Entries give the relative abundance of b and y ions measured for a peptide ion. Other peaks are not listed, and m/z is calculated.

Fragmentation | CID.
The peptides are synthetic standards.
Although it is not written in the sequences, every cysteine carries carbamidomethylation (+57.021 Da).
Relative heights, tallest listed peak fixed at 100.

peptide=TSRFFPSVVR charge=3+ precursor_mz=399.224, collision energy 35
173.098 ... 2.0 b3++
175.119 ... 5.4 y1+
187.132 ... 2.4 y3++
189.087 ... 2.3 b2+
230.648 ... 0.4 y4++
246.632 ... 2.1 b4++
274.187 ... 15.4 y2+
279.174 ... 100.0 y5++
320.166 ... 68.8 b5++
345.188 ... 3.1 b3+
352.708 ... 9.3 y6++
368.692 ... 45.0 b6++
373.256 ... 19.9 y3+
412.208 ... 6.7 b7++
426.242 ... 1.8 y7++
460.288 ... 49.6 y4+
461.743 ... 16.1 b8++
492.257 ... 7.2 b4+
504.293 ... 3.1 y8++
511.277 ... 3.3 b9++
547.809 ... 3.5 y9++
557.341 ... 56.9 y5+
639.325 ... 63.1 b5+
704.409 ... 0.2 y6+
736.378 ... 0.2 b6+
823.410 ... 0.9 b7+
851.477 ... 0.2 y7+

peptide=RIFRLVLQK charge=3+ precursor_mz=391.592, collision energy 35
138.089 ... 0.2 y2++
147.113 ... 7.6 y1+
209.134 ... 0.1 b3++
244.166 ... 0.2 y4++
270.192 ... 0.9 b2+
275.171 ... 0.8 y2+
287.185 ... 12.4 b4++
300.708 ... 0.1 y5++
343.727 ... 5.4 b5++
417.261 ... 1.0 b3+
449.803 ... 47.6 b7++
452.292 ... 1.2 y7++
487.324 ... 2.9 y4+
508.834 ... 2.4 y8++
513.832 ... 100.0 b8++
573.362 ... 0.5 b4+
600.408 ... 2.1 y5+
686.446 ... 0.4 b5+
756.509 ... 0.1 y6+
785.514 ... 0.6 b6+
898.599 ... 0.5 b7+
903.577 ... 0.1 y7+
1026.657 ... 0.1 b8+

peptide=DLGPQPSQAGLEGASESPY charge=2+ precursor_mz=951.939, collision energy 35
279.134 ... 68.8 y2+
286.140 ... 1.5 b3+
366.166 ... 100.0 y3+
383.193 ... 3.6 b4+
495.209 ... 9.7 y4+
511.251 ... 90.3 b5+
582.241 ... 50.3 y5+
608.304 ... 5.1 b6+
653.278 ... 11.8 y6+
695.336 ... 15.2 b7+
710.299 ... 68.8 y7+
823.394 ... 59.4 b8+
839.342 ... 77.2 y8+
894.432 ... 91.1 b9+